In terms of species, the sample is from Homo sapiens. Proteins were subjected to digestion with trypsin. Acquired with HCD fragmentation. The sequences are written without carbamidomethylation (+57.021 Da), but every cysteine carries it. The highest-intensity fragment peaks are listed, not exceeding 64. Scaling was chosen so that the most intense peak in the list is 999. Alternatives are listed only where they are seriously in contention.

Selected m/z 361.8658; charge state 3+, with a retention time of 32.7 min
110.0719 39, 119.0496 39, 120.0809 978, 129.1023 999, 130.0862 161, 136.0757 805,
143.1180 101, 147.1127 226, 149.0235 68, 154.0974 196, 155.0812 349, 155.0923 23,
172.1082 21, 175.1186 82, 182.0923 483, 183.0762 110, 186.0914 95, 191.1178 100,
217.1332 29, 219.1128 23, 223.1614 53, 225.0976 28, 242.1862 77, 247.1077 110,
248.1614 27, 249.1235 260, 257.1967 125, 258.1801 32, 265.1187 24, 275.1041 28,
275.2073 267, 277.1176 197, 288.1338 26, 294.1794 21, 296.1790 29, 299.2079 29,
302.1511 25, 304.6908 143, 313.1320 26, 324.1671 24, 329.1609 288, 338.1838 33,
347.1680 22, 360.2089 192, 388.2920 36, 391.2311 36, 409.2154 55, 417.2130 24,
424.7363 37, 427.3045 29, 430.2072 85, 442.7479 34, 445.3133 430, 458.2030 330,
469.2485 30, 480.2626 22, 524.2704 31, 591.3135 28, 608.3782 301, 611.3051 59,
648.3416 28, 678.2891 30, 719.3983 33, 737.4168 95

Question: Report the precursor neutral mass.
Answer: (m/z − 1.00728) × 3 = 1082.576 Da.

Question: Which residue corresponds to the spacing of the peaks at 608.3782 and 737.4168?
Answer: The interval measures 129.0386 and matches glutamate (E), residue mass 129.0426.

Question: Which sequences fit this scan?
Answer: QAFEYGIKK (firm, 99%)

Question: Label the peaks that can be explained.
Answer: 147.1127 y1, 275.2073 y2, 388.2920 y3, 445.3133 y4, 223.1614 y4^2+, 608.3782 y5, 304.6908 y5^2+, 737.4168 y6, 442.7479 y7^2+, 347.1680 b3, 469.2485 b8^2+, 129.1023 y1-H2O, 130.0862 y1-NH3, 257.1967 y2-H2O, 258.1801 y2-NH3, 427.3045 y4-H2O, 296.1790 y5-NH3^2+, 719.3983 y6-H2O, 360.2089 y6-H2O^2+, 182.0923 b2-H2O, 183.0762 b2-NH3, 329.1609 b3-H2O, 458.2030 b4-H2O, 678.2891 b6-H2O, 172.1082 a2, 191.1178 internal AF-CO, 219.1128 internal AF, 242.1862 internal IK, 249.1235 internal FE-CO, 277.1176 internal FE, 299.2079 internal GIK, 120.0809 imm F, 136.0757 imm Y

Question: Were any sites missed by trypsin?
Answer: 1 missed: after K8.

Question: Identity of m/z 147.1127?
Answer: m/z: 147.1127 | Ion: y1 | Description: the last residue (K), charge 1+

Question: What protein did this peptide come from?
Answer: Proprotein convertase subtilisin/kexin type 6 (PCSK6, P29122), residues 324 to 332.